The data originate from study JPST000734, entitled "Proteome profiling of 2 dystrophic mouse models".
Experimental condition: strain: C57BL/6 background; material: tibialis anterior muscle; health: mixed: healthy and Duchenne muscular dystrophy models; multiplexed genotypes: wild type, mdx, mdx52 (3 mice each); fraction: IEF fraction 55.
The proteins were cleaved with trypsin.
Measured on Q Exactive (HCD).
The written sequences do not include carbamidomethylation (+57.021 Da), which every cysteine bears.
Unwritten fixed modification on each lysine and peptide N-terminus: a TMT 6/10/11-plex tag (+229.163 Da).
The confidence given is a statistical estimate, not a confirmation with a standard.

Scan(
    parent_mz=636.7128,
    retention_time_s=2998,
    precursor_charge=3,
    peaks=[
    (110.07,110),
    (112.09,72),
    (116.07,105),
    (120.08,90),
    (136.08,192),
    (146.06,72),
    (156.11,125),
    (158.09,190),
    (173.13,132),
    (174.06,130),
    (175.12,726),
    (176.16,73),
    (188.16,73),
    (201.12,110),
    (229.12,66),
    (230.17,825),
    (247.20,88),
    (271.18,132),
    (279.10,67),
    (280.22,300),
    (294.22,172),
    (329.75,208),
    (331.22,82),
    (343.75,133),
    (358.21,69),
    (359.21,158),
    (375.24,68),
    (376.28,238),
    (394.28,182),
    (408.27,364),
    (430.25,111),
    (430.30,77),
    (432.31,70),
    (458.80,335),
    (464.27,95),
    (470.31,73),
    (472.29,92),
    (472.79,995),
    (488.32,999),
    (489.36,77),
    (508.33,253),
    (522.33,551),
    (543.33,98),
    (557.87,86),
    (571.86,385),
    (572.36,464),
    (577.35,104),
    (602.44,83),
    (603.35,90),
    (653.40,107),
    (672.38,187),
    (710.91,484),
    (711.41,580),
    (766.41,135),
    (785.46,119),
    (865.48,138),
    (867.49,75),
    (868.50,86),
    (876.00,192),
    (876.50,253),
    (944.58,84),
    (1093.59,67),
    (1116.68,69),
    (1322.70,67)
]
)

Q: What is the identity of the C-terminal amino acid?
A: Arginine (R).

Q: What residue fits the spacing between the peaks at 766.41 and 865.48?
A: They sit 99.07 apart, and that matches valine (V) (residue mass 99.07).

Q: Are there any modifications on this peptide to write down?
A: No.

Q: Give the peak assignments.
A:
  112.09 immonium R-17
  136.08 immonium Y
  158.09 y(1)-17
  173.13 int. LS-28
  175.12 y(1)
  201.12 int. LS
  229.12 int. VE
  230.17 cleaved tag
  271.18 y(2)-17
  279.10 int. YD
  294.22 b(1)^2+
  343.75 b(2)^2+
  358.21 y(3)-17
  375.24 y(3)
  408.27 b(3)^2+
  470.31 y(4)-18
  472.79 b(4)^2+
  488.32 y(4)
  522.33 b(5)^2+
  571.86 b(6)^2+
  572.36 b(6)^2+ isotope
  603.35 y(5)
  653.40 b(7)^2+
  710.91 b(8)^2+
  711.41 b(8)^2+ isotope
  766.41 y(6)
  865.48 y(7)
  944.58 b(4)
  1093.59 y(9)

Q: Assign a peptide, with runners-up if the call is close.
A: KVEEVVYDLSIR (prob. 0.99)

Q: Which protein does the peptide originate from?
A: Translin (Tsn, Q62348), residues 204 to 215.